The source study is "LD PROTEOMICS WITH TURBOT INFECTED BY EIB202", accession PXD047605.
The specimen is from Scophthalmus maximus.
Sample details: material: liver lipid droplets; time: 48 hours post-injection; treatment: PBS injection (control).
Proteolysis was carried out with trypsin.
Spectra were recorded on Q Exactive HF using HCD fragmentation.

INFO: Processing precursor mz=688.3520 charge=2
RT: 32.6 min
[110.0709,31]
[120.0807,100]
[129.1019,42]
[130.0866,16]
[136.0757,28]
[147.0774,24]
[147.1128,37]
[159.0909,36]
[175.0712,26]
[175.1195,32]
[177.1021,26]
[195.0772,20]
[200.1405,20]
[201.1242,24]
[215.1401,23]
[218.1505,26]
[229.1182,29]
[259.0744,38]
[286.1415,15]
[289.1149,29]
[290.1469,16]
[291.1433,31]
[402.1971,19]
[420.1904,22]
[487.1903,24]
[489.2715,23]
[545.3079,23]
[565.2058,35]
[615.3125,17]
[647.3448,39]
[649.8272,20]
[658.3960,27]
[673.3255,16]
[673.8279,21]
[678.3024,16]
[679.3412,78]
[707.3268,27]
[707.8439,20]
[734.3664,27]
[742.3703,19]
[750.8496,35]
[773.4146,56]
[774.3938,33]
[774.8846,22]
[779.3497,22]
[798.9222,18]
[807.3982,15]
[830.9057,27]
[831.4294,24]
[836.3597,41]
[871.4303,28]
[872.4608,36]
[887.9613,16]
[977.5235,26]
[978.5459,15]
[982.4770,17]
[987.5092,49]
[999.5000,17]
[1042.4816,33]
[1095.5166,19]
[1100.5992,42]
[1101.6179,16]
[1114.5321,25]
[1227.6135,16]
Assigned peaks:
mz,ion
175.1195,y1
259.0744,b2-NH3
487.1903,b4-NH3
545.3079,y5
615.3125,y11-H2O++
658.3960,y6
679.3412,parent-H2O++
773.4146,y7
987.5092,y9
1100.5992,y10
Hits:
1. QM[Oxidation]IDVDLTATPR | 0.90
Theoretical neutral mass: 1374.6813 Da; Share of listed intensity explained: 22%; Bond coverage: 6 of 11; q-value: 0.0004; Order not shown by the fragments: Q1-M2, D4-V5, T8-P11